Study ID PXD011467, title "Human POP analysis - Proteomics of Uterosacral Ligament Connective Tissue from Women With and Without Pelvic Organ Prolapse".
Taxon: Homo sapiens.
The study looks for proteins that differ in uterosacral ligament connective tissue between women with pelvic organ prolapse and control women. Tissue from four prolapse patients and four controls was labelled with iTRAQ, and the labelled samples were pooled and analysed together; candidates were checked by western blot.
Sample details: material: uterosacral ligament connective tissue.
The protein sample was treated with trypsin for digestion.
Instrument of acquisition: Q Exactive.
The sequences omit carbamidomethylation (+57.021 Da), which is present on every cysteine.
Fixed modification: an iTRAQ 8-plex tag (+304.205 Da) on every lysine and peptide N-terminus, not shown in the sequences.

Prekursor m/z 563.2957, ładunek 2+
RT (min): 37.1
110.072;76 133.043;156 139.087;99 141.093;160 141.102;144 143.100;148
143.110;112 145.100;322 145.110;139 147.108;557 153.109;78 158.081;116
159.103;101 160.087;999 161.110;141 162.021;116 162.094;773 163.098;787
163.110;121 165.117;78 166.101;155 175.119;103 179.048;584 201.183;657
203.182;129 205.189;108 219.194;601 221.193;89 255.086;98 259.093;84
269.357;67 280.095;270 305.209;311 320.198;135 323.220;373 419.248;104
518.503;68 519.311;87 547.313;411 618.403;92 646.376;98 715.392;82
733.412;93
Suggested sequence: NQVSLTC, very high, 98%
PTMs: only the fixed ones; Monoisotopic mass: 1124.5803 Da; Intensity explained: 19%; Measured neutral mass: 1124.577 Da; Specificity: one end was not made by the enzyme; Residues whose order the peaks leave open: N1-Q2
Interpreted peaks: 179.05 (y1), 280.10 (y2), 547.31 (b2), 646.38 (b3), 733.41 (b4), 133.04 (immonium C(cam)), 305.21 (intact tag)